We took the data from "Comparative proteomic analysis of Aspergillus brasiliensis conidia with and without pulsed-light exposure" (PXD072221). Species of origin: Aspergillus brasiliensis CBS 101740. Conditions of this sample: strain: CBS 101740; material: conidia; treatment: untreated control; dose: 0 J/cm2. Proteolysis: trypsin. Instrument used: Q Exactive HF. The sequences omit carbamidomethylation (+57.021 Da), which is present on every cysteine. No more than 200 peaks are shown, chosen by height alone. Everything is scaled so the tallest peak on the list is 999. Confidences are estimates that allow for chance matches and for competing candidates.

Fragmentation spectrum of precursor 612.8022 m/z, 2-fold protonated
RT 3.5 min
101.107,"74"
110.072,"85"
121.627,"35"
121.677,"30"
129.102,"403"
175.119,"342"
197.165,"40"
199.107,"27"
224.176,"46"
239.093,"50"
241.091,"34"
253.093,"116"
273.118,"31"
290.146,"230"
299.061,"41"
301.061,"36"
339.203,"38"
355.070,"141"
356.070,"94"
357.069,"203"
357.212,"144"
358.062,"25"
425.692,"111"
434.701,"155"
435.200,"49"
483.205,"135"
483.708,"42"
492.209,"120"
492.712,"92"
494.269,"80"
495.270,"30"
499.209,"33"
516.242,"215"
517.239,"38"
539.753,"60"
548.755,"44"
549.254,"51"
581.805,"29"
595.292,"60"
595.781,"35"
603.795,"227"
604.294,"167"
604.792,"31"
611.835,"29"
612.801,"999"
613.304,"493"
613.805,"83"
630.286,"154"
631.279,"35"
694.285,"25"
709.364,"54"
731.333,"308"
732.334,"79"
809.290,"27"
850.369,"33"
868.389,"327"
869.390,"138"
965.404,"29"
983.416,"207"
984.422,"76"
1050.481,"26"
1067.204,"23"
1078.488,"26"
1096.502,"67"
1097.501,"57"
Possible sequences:
1) KLDHTNPEDR (0.99)
Elemental formula: C50H81N17O19
Calculated monoisotopic mass: 1223.5895 Da
Error: +0.3 ppm
Explained intensity: 80%
Bond coverage: 8 of 9
Protein: Elongation factor 1-gamma (ASPBRDRAFT_132450, A0A1L9UBW1)
Protein positions: 371-380
Protein's organism: Aspergillus brasiliensis
Measured neutral mass: 1223.590 Da
Order not fixed by the main ion series: P7-E8
Peak labels: 101.107 a1+ | 110.072 imm. H | 175.119 y1+ | 224.176 b2-H2O+ | 253.093 internal-DH | 273.118 y2-NH3+ | 290.146 y2+ | 339.203 b3-H2O+ | 357.212 b3+ | 425.692 y7-H2O++ | 434.701 y7++ | 435.200 y7++ 13C | 483.205 y8-H2O++ | 483.708 y8-H2O++ 13C | 492.209 y8++ | 492.712 y8++ 13C | 494.269 b4+ | 495.270 b4+ 13C | 499.209 y4-NH3+ | 516.242 y4+ | 539.753 y9-H2O++ | 548.755 y9++ | 549.254 y9++ 13C | 603.795 parent-H2O++ | 604.294 parent-H2O++ 13C | 604.792 parent-H2O++ 13C2 | 612.801 parent++ | 613.304 parent++ 13C | 613.805 parent++ 13C2 | 630.286 y5+ | 709.364 b6+ | 731.333 y6+ | 732.334 y6+ 13C | 850.369 y7-H2O+ | 868.389 y7+ | 869.390 y7+ 13C | 965.404 y8-H2O+ | 983.416 y8+ | 984.422 y8+ 13C | 1050.481 b9+ | 1078.488 y9-H2O+ | 1096.502 y9+ | 1097.501 y9+ 13C